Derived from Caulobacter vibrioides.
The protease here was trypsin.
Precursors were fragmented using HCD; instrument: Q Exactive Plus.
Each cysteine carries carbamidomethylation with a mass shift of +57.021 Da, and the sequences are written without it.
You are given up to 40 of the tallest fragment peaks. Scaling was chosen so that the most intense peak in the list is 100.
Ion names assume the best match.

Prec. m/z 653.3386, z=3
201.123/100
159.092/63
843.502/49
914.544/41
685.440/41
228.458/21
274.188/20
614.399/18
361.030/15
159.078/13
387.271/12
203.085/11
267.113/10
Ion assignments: 274.188 y2 +VR | 387.271 y3 +L | 614.399 y5 +NL | 685.440 y6 +A | 843.502 y8 +SA | 914.544 y9 +A | 201.123 a2 | 159.078 internal AS | 159.092 imm. W
What it could be:
1. DIWGSDADALASAANLLVR, probability 0.90
Elemental formula: C85H136N24O29; Theoretical neutral mass: 1956.9905 Da; Protein match: Membrane-bound lytic murein transglycosylase B (CCNA_03431, A0A0H3CBK3); Species: Caulobacter vibrioides; Measured neutral mass: 1956.994 Da; Stretches of unproven order: D1-L10, S12-A13, N15-L16, V18-R19